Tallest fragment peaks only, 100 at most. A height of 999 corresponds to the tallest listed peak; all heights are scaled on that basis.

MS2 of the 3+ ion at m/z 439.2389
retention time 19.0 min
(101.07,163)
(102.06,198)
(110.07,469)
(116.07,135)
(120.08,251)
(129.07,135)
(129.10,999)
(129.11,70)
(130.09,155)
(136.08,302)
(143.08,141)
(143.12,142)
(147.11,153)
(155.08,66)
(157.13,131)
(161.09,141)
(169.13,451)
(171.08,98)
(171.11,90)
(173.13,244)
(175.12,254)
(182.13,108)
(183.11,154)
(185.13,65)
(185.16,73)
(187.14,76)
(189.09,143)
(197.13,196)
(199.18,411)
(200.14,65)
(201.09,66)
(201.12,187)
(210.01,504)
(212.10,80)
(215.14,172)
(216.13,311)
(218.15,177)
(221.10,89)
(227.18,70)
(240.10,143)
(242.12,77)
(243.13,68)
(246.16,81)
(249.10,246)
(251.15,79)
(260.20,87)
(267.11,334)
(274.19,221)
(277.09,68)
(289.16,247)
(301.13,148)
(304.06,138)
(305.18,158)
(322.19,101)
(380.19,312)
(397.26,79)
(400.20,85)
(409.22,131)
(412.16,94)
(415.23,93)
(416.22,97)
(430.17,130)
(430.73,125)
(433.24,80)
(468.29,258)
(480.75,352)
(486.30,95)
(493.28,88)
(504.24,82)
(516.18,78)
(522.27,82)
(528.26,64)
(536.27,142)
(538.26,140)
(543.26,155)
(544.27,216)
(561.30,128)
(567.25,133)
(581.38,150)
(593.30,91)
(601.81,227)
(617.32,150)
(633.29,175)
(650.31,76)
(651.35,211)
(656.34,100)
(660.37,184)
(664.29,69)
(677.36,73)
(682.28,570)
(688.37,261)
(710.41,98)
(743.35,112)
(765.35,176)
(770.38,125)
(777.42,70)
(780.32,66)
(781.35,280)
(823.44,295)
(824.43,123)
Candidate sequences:
1. ILEHYVQQSKA: 0.99
Modified residues: none; Error: +1.3 ppm; Share of listed intensity explained: 29%; Protein: Glucose-6-phosphate isomerase (GPI, S8FBB6); Species: Toxoplasma gondii
Marked peaks:
- 218.15: y2
- 305.18: y3
- 433.24: y4
- 561.30: y5
- 660.37: y6
- 823.44: y7
- 480.75: y8++
- 601.81: y10++
- 227.18: b2
- 493.28: b4
- 656.34: b5
- 200.14: y2-H2O
- 201.12: y2-NH3
- 415.23: y4-H2O
- 416.22: y4-NH3
- 544.27: y5-NH3
- 536.27: y9-H2O++
- 593.30: y10-NH3++
- 199.18: a2
- 380.19: int(LEH)
- 400.20: int(HYV)
- 412.16: int(EHY-H2O)
- 430.17: int(EHY)
- 101.07: imm Q
- 102.06: imm E
- 110.07: imm H
- 136.08: imm Y

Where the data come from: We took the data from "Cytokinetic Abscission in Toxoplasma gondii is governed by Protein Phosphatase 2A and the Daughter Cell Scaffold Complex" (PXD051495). This one is from Toxoplasma gondii. Protease: trypsin. The instrument in this experiment was Q Exactive HF.